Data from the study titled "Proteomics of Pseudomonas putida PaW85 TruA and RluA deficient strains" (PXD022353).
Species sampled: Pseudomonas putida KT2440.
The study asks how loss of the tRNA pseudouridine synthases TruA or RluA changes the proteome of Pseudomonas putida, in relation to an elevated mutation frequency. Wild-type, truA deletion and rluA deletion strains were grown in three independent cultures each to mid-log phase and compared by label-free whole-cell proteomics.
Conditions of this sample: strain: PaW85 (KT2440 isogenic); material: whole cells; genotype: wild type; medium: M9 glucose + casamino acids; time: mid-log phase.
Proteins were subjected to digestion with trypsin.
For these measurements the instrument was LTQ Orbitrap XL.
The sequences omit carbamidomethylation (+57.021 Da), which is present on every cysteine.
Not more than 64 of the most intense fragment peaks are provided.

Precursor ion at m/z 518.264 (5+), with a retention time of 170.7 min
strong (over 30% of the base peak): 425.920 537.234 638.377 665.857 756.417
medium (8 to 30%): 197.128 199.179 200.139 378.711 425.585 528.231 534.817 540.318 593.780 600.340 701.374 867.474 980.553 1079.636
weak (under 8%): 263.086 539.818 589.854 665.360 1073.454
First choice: DKTHGDFASNIAMMLAKPAGMKPR (90%)
Chemical formula: C111H183N33O32S3
Theoretical neutral mass: 2586.2869 Da
Cleavages seen: 6 of 23
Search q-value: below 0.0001
Source protein: Arginine--tRNA ligase (argS, Q88CU1)
Protein positions: 37-60
Precursor neutral mass: 2586.284 Da
Identified fragments:
mz,ion
756.417,y7
378.711,y7(2+)
534.817,y10(2+)
600.340,y11(2+)
665.857,y12(2+)
701.374,y13(2+)
1073.454,b10
537.234,b10(2+)
593.780,b11(2+)
867.474,y8-17
528.231,b10-18(2+)
200.139,internal AK
263.086,internal MM